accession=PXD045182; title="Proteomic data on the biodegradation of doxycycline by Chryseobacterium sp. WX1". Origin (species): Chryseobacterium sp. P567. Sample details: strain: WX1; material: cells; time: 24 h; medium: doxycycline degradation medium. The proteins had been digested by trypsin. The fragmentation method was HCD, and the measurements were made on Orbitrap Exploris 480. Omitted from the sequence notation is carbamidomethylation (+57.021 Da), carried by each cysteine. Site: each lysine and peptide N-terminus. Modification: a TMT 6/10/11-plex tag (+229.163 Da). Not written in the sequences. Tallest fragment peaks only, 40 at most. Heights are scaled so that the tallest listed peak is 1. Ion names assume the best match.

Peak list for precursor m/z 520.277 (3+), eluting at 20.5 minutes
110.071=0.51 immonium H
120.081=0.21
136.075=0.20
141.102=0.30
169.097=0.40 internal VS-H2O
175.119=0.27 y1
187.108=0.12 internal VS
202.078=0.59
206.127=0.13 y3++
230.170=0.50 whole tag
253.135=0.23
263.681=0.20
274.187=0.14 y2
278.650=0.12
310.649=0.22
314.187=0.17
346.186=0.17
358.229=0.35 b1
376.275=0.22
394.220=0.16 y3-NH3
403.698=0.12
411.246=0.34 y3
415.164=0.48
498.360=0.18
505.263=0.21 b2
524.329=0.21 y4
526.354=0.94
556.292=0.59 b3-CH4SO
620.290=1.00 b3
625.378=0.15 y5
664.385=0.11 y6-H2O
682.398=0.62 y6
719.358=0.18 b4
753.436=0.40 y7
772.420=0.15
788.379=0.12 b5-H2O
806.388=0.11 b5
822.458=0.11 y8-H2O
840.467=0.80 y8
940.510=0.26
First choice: QM[+15.9949]DVSAGTIHVR (very strong, 99%)
Modifications: oxidation on M2
Explained intensity: 61%
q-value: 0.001
Neutral mass: 1557.809 Da